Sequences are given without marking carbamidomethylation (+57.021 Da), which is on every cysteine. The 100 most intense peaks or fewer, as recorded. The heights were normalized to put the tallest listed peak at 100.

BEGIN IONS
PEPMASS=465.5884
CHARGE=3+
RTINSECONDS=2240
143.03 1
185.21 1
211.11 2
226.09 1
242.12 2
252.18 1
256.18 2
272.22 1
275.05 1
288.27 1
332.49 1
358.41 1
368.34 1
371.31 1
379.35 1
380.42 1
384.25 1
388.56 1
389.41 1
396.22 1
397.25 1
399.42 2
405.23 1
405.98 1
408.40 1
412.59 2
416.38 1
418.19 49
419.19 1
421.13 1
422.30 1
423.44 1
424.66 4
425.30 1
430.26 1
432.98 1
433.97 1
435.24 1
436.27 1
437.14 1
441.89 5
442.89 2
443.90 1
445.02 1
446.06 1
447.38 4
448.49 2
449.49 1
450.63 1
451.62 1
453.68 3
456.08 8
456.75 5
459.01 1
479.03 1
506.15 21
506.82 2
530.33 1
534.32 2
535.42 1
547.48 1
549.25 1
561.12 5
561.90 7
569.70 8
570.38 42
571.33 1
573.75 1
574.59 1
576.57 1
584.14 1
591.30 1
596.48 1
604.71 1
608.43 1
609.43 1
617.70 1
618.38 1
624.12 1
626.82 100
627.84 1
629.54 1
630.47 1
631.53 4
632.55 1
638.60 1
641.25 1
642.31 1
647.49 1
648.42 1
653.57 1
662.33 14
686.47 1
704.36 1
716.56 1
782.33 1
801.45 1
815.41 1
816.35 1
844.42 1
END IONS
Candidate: AAIQYAIDNNR[Label:13C(6)15N(4)]K[Label:13C(6)15N(2)], probability 0.99
Mods: a heavy SILAC label on R11 and a heavy SILAC label on K12; Chemical formula: C47[13C]12H97N13[15N]6O19; Matched intensity: 67%; Bond coverage: 5 of 11; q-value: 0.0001; Source protein: Isocitrate dehydrogenase [NADP] (icd, P65099); Protein positions: 202-213; Protein's organism: Staphylococcus aureus
Assignments: 256.18 b3 | 418.19 y10+++ or y3-NH3 | 424.66 y7++ | 441.89 y11+++ | 506.15 y8++ | 570.38 y9++ | 626.82 y10++ | 662.33 y11++

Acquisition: Sample: Staphylococcus aureus subsp. aureus str. Newman. Digestion protease: trypsin. How were the ions fragmented? By CID. The fragment scans are low resolution (about ±0.5 m/z).